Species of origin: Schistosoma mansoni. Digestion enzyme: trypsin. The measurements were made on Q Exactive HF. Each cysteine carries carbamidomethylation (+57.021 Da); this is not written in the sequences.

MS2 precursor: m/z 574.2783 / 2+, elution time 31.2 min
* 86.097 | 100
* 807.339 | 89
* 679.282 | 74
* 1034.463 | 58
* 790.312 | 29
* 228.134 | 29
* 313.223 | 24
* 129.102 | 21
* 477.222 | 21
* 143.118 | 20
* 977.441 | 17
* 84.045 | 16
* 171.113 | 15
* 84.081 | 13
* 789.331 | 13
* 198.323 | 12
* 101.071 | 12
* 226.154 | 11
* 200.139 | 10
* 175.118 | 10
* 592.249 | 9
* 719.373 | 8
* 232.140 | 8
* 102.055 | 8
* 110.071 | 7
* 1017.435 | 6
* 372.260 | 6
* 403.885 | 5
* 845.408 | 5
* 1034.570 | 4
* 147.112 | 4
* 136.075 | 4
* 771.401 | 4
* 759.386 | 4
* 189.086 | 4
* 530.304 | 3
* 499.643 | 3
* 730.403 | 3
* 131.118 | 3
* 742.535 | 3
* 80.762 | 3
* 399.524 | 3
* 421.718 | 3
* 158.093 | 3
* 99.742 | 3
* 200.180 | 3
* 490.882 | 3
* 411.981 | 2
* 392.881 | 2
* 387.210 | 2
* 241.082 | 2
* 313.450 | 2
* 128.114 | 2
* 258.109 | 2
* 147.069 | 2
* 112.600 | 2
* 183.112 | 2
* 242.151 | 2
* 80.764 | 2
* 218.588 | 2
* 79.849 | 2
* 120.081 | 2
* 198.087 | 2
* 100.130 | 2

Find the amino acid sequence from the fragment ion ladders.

The precursor sits at m/z 574.2783 with charge 2+, so the neutral mass is 1146.542 Da.

y ladder (C-terminus first), start = water + proton (19.018):
y1 175.118: +156.100 = R
y2 232.140: +57.022 = G
y4 477.222: +245.082 = a gap consistent with M + N
y5 592.249: +115.027 = D
y6 679.282: +87.033 = S
y7 807.339: +128.057 = Q
y9 977.441: +170.102 = a gap consistent with A + V, or G + L/I
y10 1034.463: +57.022 = G
Delta (MH+ - last y): 113.09 = L/I

In the b series, reading runs from the N-terminus and begins at a proton (1.007):
b2 171.113: +170.106 = a gap consistent with A + V, or G + L/I
b3 228.134: +57.021 = G

The complement of y 807.339 lies 113.08 from b 228.134: L/I

These steps get as far as LGGLQSD[gap 245.082]GR, leaving the gaps open. I and L are not distinguished.

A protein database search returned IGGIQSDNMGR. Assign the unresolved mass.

245.082 Da is NM, whose residues add up to 245.083.
The whole peptide comes to 1146.545 Da, against 1146.542 measured.

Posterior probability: 99%
Fragment ions: 84.045 = imm(Q-NH3); 86.097 = imm(L/I); 101.071 = imm(Q); 143.118 = a(2); 158.093 = y(1)-NH3; 171.113 = b(2); 175.118 = y(1); 200.139 = a(3); 228.134 = b(3); 232.140 = y(2); 242.151 = int(IQ); 477.222 = y(4); 592.249 = y(5); 679.282 = y(6); 789.331 = y(7)-H2O; 790.312 = y(7)-NH3; 807.339 = y(7); 977.441 = y(9); 1017.435 = y(10)-NH3; 1034.463 = y(10)